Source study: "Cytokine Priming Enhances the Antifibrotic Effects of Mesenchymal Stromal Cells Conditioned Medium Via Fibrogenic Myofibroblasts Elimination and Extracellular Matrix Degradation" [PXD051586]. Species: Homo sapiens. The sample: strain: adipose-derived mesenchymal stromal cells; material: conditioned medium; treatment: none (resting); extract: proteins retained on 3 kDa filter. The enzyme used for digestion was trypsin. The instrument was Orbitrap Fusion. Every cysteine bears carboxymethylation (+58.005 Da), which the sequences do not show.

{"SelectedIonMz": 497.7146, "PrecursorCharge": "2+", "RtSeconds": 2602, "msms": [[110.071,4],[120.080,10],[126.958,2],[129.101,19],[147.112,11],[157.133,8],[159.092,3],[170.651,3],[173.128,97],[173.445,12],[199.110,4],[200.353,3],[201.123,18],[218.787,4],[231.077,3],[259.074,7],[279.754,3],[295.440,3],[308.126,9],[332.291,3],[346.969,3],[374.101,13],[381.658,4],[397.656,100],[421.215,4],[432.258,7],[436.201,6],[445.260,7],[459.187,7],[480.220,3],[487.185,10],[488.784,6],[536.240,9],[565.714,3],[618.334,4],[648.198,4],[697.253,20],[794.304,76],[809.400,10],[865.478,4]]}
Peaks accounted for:
147.112 → y1+
308.126 → y2+
421.215 → y3+
536.240 → y4+
697.253 → y5+
794.304 → y6+
397.656 → y6++
201.123 → b2+
459.187 → b4+
129.101 → y1-H2O+
173.128 → a2+
231.077 → internal PC-CO
259.074 → internal PC
374.101 → internal PCD
487.185 → internal LPCD
648.198 → internal PCDIC
Peptide: SLPCDICK
Match confidence: confident
Modified residues: only the fixed ones
Elemental formula: C40H67N9O16S2
Monoisotopic mass: 993.4147 Da
Mass error: -0.1 ppm
Explained intensity: 77%
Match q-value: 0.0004
Protein match: Prosaposin (PSAP, P07602)
Position in protein: 60-67
Species: Homo sapiens
Observed mass: 993.415 Da
Stretches of unproven order: S1-L2